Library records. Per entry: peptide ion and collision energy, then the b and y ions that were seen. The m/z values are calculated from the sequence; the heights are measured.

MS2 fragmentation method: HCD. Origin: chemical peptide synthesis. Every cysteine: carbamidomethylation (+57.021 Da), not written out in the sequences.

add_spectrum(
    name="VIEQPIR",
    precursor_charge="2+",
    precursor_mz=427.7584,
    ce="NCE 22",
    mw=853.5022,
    data=[
    (175.119, 3, "y1"),
    (213.160, 27, "b2"),
    (321.682, 3, "y5(2+)"),
    (342.202, 3, "b3"),
    (378.224, 6, "y6(2+)"),
    (385.256, 17, "y3"),
    (470.261, 2, "b4"),
    (513.314, 16, "y4"),
    (642.357, 100, "y5"),
    (755.441, 11, "y6")
]
)

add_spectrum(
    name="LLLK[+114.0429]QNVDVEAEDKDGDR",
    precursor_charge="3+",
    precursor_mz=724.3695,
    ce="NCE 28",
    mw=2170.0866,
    data=[
    (175.119, 14, "y1"),
    (227.175, 64, "b2"),
    (295.648, 6, "y5(2+)"),
    (340.259, 7, "b3"),
    (347.167, 20, "y3"),
    (353.162, 6, "y6(2+)"),
    (453.202, 19, "y8(2+)"),
    (462.194, 9, "y4"),
    (517.723, 11, "y9(2+)"),
    (519.801, 5, "b8(2+)"),
    (567.257, 23, "y10(2+)"),
    (582.397, 16, "b4"),
    (590.289, 19, "y5"),
    (624.771, 20, "y11(2+)"),
    (674.305, 15, "y12(2+)"),
    (705.316, 23, "y6"),
    (710.456, 7, "b5"),
    (731.326, 36, "y13(2+)"),
    (795.356, 74, "y14(2+)"),
    (834.359, 20, "y7"),
    (905.396, 34, "y8"),
    (916.424, 99, "y15(2+)"),
    (923.567, 6, "b7"),
    (972.966, 100, "y16(2+)"),
    (1029.509, 9, "y17(2+)"),
    (1034.438, 29, "y9"),
    (1038.594, 9, "b8"),
    (1133.507, 15, "y10"),
    (1248.534, 24, "y11"),
    (1266.705, 3, "b10"),
    (1347.602, 6, "y12"),
    (1461.645, 8, "y13"),
    (1589.704, 4, "y14")
]
)

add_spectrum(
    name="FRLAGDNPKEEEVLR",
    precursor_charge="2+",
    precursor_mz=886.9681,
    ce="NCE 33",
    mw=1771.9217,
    data=[
    (175.119, 34, "y1"),
    (288.203, 5, "y2"),
    (304.177, 13, "b2"),
    (387.271, 16, "y3"),
    (417.261, 3, "b3"),
    (488.298, 4, "b4"),
    (500.277, 2, "y8(2+)"),
    (516.314, 15, "y4"),
    (545.319, 2, "b5"),
    (557.299, 2, "y9(2+)"),
    (564.793, 2, "b10(2+)"),
    (629.315, 4, "b11(2+)"),
    (643.323, 7, "y11(2+)"),
    (645.357, 16, "y5"),
    (660.346, 100, "b6"),
    (678.841, 4, "y12(2+)"),
    (693.836, 4, "b12(2+)"),
    (735.383, 8, "y13(2+)"),
    (743.370, 5, "b13(2+)"),
    (774.389, 26, "b7"),
    (799.912, 4, "b14(2+)"),
    (813.434, 3, "y14(2+)"),
    (871.442, 2, "b8"),
    (902.494, 2, "y7"),
    (999.537, 27, "b9"),
    (1113.590, 74, "y9"),
    (1128.580, 9, "b10"),
    (1228.617, 4, "y10"),
    (1257.622, 7, "b11"),
    (1285.638, 8, "y11"),
    (1356.675, 9, "y12"),
    (1386.665, 10, "b12"),
    (1469.759, 16, "y13"),
    (1485.733, 3, "b13"),
    (1598.817, 10, "b14")
]
)

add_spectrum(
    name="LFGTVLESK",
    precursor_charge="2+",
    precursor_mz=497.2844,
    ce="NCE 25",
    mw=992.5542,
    data=[
    (234.145, 6, "y2"),
    (261.160, 27, "b2"),
    (318.181, 3, "b3"),
    (363.187, 3, "y3"),
    (419.229, 1, "b4"),
    (440.742, 5, "y8(2+)"),
    (476.271, 6, "y4"),
    (575.340, 6, "y5"),
    (676.388, 5, "y6"),
    (733.409, 100, "y7"),
    (880.477, 24, "y8")
]
)

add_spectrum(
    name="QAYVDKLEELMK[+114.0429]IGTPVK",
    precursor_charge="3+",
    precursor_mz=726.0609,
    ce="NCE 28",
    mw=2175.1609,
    data=[
    (147.113, 37, "y1"),
    (200.103, 49, "b2"),
    (246.181, 7, "y2"),
    (343.234, 59, "y3"),
    (363.166, 15, "b3"),
    (428.766, 25, "y7(2+)"),
    (444.282, 29, "y4"),
    (462.235, 6, "b4"),
    (494.286, 35, "y8(2+)"),
    (501.303, 97, "y5"),
    (538.767, 6, "b9(2+)"),
    (550.828, 16, "y9(2+)"),
    (614.387, 100, "y6"),
    (679.871, 6, "y11(2+)"),
    (781.898, 9, "b12(2+)"),
    (800.461, 21, "y13(2+)"),
    (818.441, 8, "b7"),
    (856.525, 74, "y7"),
    (857.974, 43, "y14(2+)"),
    (907.508, 31, "y15(2+)"),
    (947.483, 6, "b8"),
    (987.566, 64, "y8"),
    (989.040, 96, "y16(2+)"),
    (1024.558, 18, "y17(2+)"),
    (1076.526, 18, "b9"),
    (1100.650, 18, "y9"),
    (1189.610, 18, "b10"),
    (1229.692, 9, "y10"),
    (1320.650, 12, "b11"),
    (1471.819, 5, "y12")
]
)

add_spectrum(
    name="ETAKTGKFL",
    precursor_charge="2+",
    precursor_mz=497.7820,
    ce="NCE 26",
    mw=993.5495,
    data=[
    (132.102, 29, "y1"),
    (231.098, 24, "b2"),
    (279.170, 92, "y2"),
    (382.737, 22, "y7(2+)"),
    (430.230, 11, "b4"),
    (432.235, 100, "b8(2+)"),
    (433.261, 43, "y8(2+)"),
    (464.287, 24, "y4"),
    (531.277, 18, "b5"),
    (565.334, 41, "y5"),
    (693.429, 32, "y6"),
    (716.394, 61, "b7"),
    (764.466, 54, "y7"),
    (863.462, 17, "b8"),
    (865.514, 9, "y8")
]
)

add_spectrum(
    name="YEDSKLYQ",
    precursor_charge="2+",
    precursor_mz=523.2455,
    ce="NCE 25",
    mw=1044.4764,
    data=[
    (147.076, 23, "y1"),
    (293.113, 68, "b2"),
    (310.140, 5, "y2"),
    (408.140, 11, "b3"),
    (423.224, 1, "y3"),
    (441.714, 1, "y7(2+)"),
    (450.211, 7, "b7(2+)"),
    (495.172, 3, "b4"),
    (551.319, 4, "y4"),
    (623.267, 6, "b5"),
    (638.351, 15, "y5"),
    (736.351, 40, "b6"),
    (753.378, 100, "y6"),
    (882.420, 33, "y7"),
    (899.415, 27, "b7")
]
)

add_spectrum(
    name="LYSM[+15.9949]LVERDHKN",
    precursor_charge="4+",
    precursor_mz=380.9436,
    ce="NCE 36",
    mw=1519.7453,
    data=[
    (131.081, 10, "y2(2+)"),
    (133.061, 100, "y1"),
    (261.156, 86, "y2"),
    (277.155, 90, "b2"),
    (364.187, 79, "b3"),
    (398.215, 48, "y3"),
    (399.696, 28, "y6(2+)"),
    (449.230, 36, "y7(2+)"),
    (505.773, 28, "y8(2+)"),
    (511.222, 22, "b4"),
    (622.806, 10, "y10(2+)"),
    (669.343, 19, "y5"),
    (798.385, 47, "y6"),
    (897.454, 57, "y7"),
    (1010.538, 52, "y8")
]
)

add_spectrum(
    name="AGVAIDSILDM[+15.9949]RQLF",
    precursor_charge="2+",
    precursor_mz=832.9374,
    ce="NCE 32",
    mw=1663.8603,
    data=[
    (129.066, 1, "b2"),
    (166.086, 4, "y1"),
    (228.134, 92, "b3"),
    (279.170, 4, "y2"),
    (299.171, 100, "b4"),
    (412.255, 15, "b5"),
    (527.282, 6, "b6"),
    (563.330, 9, "y4"),
    (614.314, 8, "b7"),
    (629.827, 1, "b12(2+)"),
    (693.856, 2, "b13(2+)"),
    (710.365, 28, "y5"),
    (727.398, 4, "b8"),
    (825.392, 23, "y6"),
    (840.483, 1, "b9"),
    (938.476, 34, "y7"),
    (955.509, 1, "b10"),
    (1051.560, 10, "y8"),
    (1138.593, 20, "y9"),
    (1253.620, 37, "y10"),
    (1258.646, 2, "b12"),
    (1366.703, 12, "y11"),
    (1386.705, 1, "b13"),
    (1437.741, 6, "y12")
]
)

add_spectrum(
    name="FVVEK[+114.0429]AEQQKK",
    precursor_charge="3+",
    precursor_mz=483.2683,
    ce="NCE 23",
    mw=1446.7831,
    data=[
    (247.144, 12, "b2"),
    (487.275, 3, "y7(2+)"),
    (551.796, 8, "y8(2+)"),
    (601.330, 100, "y9(2+)"),
    (650.865, 12, "y10(2+)")
]
)

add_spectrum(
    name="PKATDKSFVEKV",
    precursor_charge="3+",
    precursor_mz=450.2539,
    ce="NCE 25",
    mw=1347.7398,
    data=[
    (118.086, 18, "y1"),
    (226.155, 28, "b2"),
    (246.181, 17, "y2"),
    (297.192, 6, "b3"),
    (311.184, 4, "y5(2+)"),
    (321.184, 29, "b6(2+)"),
    (354.700, 5, "y6(2+)"),
    (364.701, 19, "b7(2+)"),
    (375.224, 11, "y3"),
    (398.240, 2, "b4"),
    (418.747, 8, "y7(2+)"),
    (438.235, 17, "b8(2+)"),
    (474.292, 24, "y4"),
    (476.261, 3, "y8(2+)"),
    (487.769, 12, "b9(2+)"),
    (513.267, 18, "b5"),
    (526.785, 9, "y9(2+)"),
    (552.290, 18, "b10(2+)"),
    (562.303, 100, "y10(2+)"),
    (616.338, 22, "b11(2+)"),
    (621.361, 17, "y5"),
    (626.351, 53, "y11(2+)"),
    (641.362, 14, "b6"),
    (708.393, 16, "y6"),
    (836.488, 2, "y7"),
    (951.515, 2, "y8"),
    (974.531, 2, "b9"),
    (1103.573, 4, "b10")
]
)